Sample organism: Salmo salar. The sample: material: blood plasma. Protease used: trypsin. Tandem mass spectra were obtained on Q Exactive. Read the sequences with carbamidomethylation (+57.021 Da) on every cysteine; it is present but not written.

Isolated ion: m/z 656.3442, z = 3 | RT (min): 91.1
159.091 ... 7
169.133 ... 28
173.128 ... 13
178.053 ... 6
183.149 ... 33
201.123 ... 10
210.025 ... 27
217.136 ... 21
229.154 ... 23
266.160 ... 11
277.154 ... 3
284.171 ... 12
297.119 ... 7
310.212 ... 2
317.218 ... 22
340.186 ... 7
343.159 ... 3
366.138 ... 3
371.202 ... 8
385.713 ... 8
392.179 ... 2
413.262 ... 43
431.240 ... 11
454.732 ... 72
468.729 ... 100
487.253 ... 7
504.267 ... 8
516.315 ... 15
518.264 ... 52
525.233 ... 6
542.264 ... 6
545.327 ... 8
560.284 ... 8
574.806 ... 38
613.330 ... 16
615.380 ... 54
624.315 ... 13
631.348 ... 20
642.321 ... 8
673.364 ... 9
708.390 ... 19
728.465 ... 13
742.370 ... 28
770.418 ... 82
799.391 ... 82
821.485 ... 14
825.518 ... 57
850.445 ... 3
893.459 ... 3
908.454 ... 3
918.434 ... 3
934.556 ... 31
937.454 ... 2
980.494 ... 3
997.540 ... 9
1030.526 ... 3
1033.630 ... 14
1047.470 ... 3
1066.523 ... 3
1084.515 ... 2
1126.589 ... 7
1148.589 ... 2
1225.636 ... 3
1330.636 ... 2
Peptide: LSQGGALDVENIPLEFHK
Est. probability: 0.99
Mods: none
Calculated monoisotopic mass: 1966.0160 Da
Error: -2.7 ppm
Explained intensity: 21%
Bond coverage: 10 of 17
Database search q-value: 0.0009
Taxon: Salmo salar
Neutral mass: 1966.011 Da
Interpreted peaks:
- a2, 173.128
- b2, 201.123
- y2-18, 266.160
- y2, 284.171
- y6^2+, 385.713
- y3, 431.240
- y4-18, 542.264
- y4, 560.284
- y10^2+, 613.330
- y5, 673.364
- b8, 742.370
- y6, 770.418
- y8, 997.540
- b11-18, 1066.523
- b11, 1084.515
- y9, 1126.589